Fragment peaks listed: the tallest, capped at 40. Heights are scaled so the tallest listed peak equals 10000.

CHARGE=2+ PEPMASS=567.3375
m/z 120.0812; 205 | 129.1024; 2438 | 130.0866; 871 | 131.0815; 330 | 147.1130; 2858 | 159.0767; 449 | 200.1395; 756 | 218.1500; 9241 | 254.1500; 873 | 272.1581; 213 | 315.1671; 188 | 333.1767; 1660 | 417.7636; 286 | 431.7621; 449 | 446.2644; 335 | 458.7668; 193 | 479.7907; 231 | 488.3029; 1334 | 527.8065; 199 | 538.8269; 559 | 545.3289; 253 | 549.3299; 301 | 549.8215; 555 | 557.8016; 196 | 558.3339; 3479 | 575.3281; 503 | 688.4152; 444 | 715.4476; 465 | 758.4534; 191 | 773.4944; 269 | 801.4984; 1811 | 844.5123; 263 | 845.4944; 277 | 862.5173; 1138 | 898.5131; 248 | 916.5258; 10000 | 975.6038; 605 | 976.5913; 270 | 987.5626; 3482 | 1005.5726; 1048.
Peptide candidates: {"GTLFRLLDAK": 0.99}
PTMs: none
Chemical formula: C52H88N14O14
Calculated mass: 1132.6604 Da
Fragment matches:
147.1130  y1
218.1500  y2
333.1767  y3
446.2644  y4
715.4476  y6
862.5173  y7
431.7621  y7(2+)
975.6038  y8
488.3029  y8(2+)
538.8269  y9(2+)
159.0767  b2
272.1581  b3
575.3281  b5
688.4152  b6
801.4984  b7
916.5258  b8
458.7668  b8(2+)
987.5626  b9
129.1024  y1-H2O
130.0866  y1-NH3
200.1395  y2-H2O
315.1671  y3-H2O
844.5123  y7-H2O
845.4944  y7-NH3
479.7907  y8-NH3(2+)
254.1500  b3-H2O
898.5131  b8-H2O
131.0815  a2
558.3339  precursor-H2O(2+)
120.0812  imm F

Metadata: Sample details: run type: standard. The fragments were produced by HCD. No biological sample was used; the peptides were synthesised.